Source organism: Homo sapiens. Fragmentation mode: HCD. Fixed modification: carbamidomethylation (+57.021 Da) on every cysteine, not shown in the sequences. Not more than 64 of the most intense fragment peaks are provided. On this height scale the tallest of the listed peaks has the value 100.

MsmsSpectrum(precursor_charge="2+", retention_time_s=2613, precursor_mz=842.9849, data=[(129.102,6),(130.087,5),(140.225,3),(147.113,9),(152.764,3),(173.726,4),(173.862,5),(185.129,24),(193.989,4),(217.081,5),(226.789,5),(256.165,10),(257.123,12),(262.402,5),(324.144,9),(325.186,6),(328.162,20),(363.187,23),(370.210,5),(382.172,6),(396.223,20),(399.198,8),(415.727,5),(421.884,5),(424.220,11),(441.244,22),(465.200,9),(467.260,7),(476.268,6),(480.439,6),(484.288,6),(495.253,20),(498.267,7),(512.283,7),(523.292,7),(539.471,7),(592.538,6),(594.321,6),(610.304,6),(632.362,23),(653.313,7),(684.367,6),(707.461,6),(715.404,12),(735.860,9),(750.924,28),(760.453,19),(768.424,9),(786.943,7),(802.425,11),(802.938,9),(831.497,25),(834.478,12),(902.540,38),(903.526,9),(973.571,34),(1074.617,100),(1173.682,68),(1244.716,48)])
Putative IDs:
1. LAANAAVTAAAKGVLSEK: 0.99
Modified residues: none; Molecular formula: C73H129N21O24; Precursor error: +2.0 ppm; Intensity explained: 74%; Cleavages seen: 14 of 17; Protein match: Receptor expression-enhancing protein 2 (REEP2, Q9BRK0); Order not fixed by the main ion series: L1-A2, G13-V14, S16-E17
Peak assignments:
1074.617	y11+
1173.682	y12+
1244.716	y13+
902.540	y9+
973.571	y10+
750.924	y16++
831.497	y8+
185.129	b2+
632.362	y6+
363.187	y3+
441.244	b5+
328.162	internal-AANA
495.253	b6-NH3+
760.453	y7+
834.478	parent-NH3++
257.123	internal-AAN
715.404	y15++
424.220	b5-NH3+
256.165	b3+
147.113	y1+
512.283	b6+
476.268	y4+
594.321	b7-NH3+
129.102	y1-H2O+
484.288	a6+
130.087	y1-NH3+
217.081	internal-SE
370.210	b4+